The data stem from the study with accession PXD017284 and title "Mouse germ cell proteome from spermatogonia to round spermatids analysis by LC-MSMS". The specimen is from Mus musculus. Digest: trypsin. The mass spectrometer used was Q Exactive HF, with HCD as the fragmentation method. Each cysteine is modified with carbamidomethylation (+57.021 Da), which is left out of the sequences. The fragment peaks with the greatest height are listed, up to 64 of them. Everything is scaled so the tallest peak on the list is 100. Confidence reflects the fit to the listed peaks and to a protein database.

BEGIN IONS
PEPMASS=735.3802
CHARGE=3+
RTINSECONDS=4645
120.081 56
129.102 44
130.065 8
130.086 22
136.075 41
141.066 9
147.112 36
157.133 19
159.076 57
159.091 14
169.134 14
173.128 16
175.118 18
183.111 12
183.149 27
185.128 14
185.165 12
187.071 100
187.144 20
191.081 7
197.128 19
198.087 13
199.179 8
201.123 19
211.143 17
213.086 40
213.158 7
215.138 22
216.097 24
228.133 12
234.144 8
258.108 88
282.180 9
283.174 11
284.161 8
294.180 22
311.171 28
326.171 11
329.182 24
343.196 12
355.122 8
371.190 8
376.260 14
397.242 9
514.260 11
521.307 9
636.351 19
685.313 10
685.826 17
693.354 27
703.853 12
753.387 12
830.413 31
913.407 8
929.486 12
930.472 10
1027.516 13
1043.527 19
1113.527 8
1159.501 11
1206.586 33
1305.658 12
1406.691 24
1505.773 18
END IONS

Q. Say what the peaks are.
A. y1 at 147.112, y2 at 294.180, y3²⁺ at 197.128, y4 at 521.307, y6 at 693.354, y7 at 830.413, y8 at 929.486, y9 at 1043.527, y10 at 1206.586, y11 at 1305.658, y12 at 1406.691, y12²⁺ at 703.853, y13 at 1505.773, y13²⁺ at 753.387, b2 at 187.071, b3 at 258.108, b4 at 371.190, y1-H2O at 129.102, y1-NH3 at 130.086, a2 at 159.076, a4 at 343.196, internal-AL-CO at 157.133, internal-VT-CO at 173.128, internal-VT-H2O at 183.111, internal-AL at 185.128, internal-IV-CO at 185.165, internal-TI-CO at 187.144, internal-NT-H2O at 198.087, internal-VT at 201.123, internal-IV at 213.158, internal-TI at 215.138, internal-NT at 216.097, internal-LN at 228.133, internal-LNT-H2O at 311.171, internal-LNT at 329.182, immonium F at 120.081, immonium Y at 136.075

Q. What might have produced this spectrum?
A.
#1 N(deam)AALNTIVTVYNVHGDQVFK, 95%

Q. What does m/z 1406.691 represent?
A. The peak at m/z 1406.691 comes from y12, that is, the last 12 residues (TVYNVHGDQVFK), charge 1+.